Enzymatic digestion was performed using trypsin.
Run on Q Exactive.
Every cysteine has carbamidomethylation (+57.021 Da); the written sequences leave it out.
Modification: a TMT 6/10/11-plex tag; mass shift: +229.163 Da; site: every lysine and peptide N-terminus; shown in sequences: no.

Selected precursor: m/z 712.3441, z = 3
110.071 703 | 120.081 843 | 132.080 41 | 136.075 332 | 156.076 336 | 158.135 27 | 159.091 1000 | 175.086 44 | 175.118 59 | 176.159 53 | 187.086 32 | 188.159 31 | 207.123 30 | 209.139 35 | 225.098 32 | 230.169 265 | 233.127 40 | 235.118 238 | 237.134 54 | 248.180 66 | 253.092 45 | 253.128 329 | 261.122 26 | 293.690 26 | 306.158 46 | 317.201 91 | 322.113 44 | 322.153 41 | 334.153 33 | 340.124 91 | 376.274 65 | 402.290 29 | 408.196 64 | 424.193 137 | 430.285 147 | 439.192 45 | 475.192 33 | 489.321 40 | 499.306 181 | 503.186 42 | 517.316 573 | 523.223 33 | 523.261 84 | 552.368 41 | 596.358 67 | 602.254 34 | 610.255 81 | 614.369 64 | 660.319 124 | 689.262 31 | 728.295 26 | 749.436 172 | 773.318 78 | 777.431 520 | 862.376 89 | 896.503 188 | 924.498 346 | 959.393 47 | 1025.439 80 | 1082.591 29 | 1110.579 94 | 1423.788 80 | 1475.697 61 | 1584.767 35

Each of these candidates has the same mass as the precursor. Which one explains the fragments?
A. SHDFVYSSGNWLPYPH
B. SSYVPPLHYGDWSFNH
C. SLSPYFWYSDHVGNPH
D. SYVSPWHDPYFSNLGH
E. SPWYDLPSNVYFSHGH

C, sequence SLSPYFWYSDHVGNPH.

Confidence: 0.99
Fragment assignments:
156.076	y1
253.128	y2
424.193	y4
523.261	y5
660.319	y6
862.376	y8
1025.439	y9
317.201	b1
430.285	b2
517.316	b3
614.369	b4
777.431	b5
924.498	b6
1110.579	b7
1475.697	b10
235.118	y2-H2O
322.153	y6-NH3²⁺
499.306	b3-H2O
596.358	b4-H2O
402.290	a2
489.321	a3
749.436	a5
896.503	a6
209.139	int. HV-CO
225.098	int. DH-CO
233.127	int. PY-CO
237.134	int. HV
253.092	int. DH
261.122	int. PY
306.158	int. FW-CO
322.113	int. SDH-H2O
334.153	int. FW
340.124	int. SDH
408.196	int. HVGN
439.192	int. SDHV
503.186	int. YSDH
110.071	imm. H
120.081	imm. F
136.075	imm. Y
159.091	imm. W
230.169	tag ion